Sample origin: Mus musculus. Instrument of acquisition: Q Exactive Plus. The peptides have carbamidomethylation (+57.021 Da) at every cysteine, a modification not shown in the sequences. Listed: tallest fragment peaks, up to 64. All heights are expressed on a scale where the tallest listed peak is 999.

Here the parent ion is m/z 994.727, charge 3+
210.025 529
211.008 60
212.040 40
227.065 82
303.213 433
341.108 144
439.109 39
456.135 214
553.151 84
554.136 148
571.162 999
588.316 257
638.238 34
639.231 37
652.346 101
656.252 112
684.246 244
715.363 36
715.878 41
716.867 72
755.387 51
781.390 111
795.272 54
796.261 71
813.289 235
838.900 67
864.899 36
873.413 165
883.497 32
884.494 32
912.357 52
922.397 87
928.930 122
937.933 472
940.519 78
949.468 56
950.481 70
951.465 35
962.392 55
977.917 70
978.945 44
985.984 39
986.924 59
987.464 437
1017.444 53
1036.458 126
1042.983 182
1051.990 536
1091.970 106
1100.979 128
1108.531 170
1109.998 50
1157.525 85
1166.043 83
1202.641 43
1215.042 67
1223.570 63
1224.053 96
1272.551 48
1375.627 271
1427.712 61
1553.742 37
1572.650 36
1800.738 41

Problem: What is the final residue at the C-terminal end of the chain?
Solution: R, arginine.

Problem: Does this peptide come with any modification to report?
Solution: Yes, report acetylation on the N-terminus, phosphorylation on S1 and phosphorylation on S10.

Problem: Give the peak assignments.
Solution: 303.213 -> y2+; 588.316 -> y10++; 652.346 -> y11++; 716.867 -> y12++; 781.390 -> y13++; 838.900 -> y14++; 922.397 -> y15++; 986.924 -> y16++; 1036.458 -> y17++; 1100.979 -> y18++; 1157.525 -> y19++; 1215.042 -> y20++; 1272.551 -> y21++; 873.413 -> y15-H3PO4++; 937.933 -> y16-H3PO4++; 977.917 -> y16-H2O++; 987.464 -> y17-H3PO4++; 1051.990 -> y18-H3PO4++; 1091.970 -> y18-H2O++; 1108.531 -> y19-H3PO4++; 1166.043 -> y20-H3PO4++; 1223.570 -> y21-H3PO4++; 227.065 -> b2-H3PO4+; 341.108 -> b3-H3PO4+; 456.135 -> b4-H3PO4+; 571.162 -> b5-H3PO4+; 684.246 -> b6-H3PO4+; 813.289 -> b7-H3PO4+; 912.357 -> b8-H3PO4+; 1224.053 -> y21-H3PO4++ isotope

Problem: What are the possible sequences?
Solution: [+42.0106]-S[+79.9663]DNDDIEVES[+79.9663]DEEQPRFQSAADKR
Estimated probability: 0.99

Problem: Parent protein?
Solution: Protein max (Max, P28574), residues 2 to 25.

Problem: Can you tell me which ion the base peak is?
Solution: The m/z 571.162 peak is b5-H3PO4+, meaning the first 5 residues (SDNDD), charge 1+ after loss of phosphoric acid.

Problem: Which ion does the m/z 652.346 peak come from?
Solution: The ion y11++ accounts for m/z 652.346: the last 11 residues (QPRFQSAADKR), charge 2+.

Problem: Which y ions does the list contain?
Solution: y2, y10, y11, y12, y13, y14, y15, y16, y17, y18, y19, y20 and y21.